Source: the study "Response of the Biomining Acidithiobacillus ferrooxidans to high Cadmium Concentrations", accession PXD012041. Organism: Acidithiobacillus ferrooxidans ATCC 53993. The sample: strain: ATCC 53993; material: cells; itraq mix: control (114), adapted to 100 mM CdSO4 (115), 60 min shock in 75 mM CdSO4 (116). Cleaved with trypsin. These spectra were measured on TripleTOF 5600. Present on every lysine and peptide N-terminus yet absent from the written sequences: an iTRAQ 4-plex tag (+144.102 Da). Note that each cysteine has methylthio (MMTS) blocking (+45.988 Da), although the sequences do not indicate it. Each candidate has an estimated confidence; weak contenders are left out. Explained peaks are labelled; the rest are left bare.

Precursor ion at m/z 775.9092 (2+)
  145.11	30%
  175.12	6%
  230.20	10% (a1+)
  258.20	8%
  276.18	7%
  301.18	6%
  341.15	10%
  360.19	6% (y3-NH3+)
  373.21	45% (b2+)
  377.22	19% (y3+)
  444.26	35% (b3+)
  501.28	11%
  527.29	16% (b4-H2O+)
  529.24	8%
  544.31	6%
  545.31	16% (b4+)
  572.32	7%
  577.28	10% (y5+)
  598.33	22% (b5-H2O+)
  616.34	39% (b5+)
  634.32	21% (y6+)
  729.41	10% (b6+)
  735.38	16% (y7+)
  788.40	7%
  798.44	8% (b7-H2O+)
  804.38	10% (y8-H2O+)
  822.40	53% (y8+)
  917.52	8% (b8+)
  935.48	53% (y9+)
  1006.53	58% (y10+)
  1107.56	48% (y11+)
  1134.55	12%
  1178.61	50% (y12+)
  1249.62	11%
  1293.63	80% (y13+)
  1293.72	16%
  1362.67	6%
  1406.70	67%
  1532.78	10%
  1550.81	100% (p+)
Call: IDATALSTGAETTR
ID confidence: high, 99%
PTMs: only the fixed ones
Calculated monoisotopic mass: 1549.8070 Da
Mass error: -2.0 ppm
Matched intensity: 76%
Cleavages seen: 10 of 13
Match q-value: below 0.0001
Protein match: Uncharacterized protein (DN052_02170, A0A2W1KU75)
Organism: Acidithiobacillus ferrooxidans
Order taken from the database: A10-E11, T12-R14